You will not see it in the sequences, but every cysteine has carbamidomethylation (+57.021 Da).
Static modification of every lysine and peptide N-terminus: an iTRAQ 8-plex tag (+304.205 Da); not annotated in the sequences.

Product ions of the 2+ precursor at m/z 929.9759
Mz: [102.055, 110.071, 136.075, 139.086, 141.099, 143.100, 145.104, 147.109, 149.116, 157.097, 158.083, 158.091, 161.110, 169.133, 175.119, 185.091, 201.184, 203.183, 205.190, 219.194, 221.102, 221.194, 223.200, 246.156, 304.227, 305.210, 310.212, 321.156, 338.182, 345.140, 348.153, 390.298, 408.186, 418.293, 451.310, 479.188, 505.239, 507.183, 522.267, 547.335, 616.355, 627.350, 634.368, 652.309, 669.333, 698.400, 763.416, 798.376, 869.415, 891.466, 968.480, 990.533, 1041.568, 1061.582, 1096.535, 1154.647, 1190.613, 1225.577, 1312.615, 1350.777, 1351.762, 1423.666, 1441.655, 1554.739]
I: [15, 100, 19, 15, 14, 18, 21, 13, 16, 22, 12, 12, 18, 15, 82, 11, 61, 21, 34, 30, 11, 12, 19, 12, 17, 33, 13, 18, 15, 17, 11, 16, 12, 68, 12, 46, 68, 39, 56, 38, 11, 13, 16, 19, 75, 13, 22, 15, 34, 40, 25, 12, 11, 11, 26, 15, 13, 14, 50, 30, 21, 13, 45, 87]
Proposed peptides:
#1 LESEQVAEFPSYR (very strong, 99%)
Chemical formula: C76[13C]7H127N20[15N]O27 | Monoisotopic mass: 1857.9415 Da | Matched intensity: 56% | Cleavages seen: 11 of 12 | Source protein: Helicase ATP-binding domain-containing protein (PTTT1_LOCUS40659, A0A8J9X5G1) | Measured neutral mass: 1857.937 Da
Peak labels: y1+ at 175.119, y2+ at 338.182, y4+ at 522.267, y5+ at 669.333, y6+ at 798.376, y7+ at 869.415, y8+ at 968.480, y9+ at 1096.535, y10+ at 1225.577, y11+ at 1312.615, y12+ at 1441.655, b1+ at 418.293, b2+ at 547.335, b3+ at 634.368, b4+ at 763.416, b5+ at 891.466, b6+ at 990.533, b7+ at 1061.582, b8+ at 1190.613, y1-NH3+ at 158.091, y2-NH3+ at 321.156, y3-NH3+ at 408.186, y4-NH3+ at 505.239, y5-NH3+ at 652.309, y12-H2O+ at 1423.666, b3-H2O+ at 616.355, a1+ at 390.298, int(PS-CO) at 157.097, int(PS) at 185.091, int(SEQ) at 345.140, int(AEF) at 348.153, imm(E) at 102.055, imm(Y) at 136.075, whole tag at 305.210

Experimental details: The sample originates from Phaeodactylum tricornutum. Conditions of this sample: material: cells. The protease here was trypsin. Data acquired on LTQ Orbitrap Velos.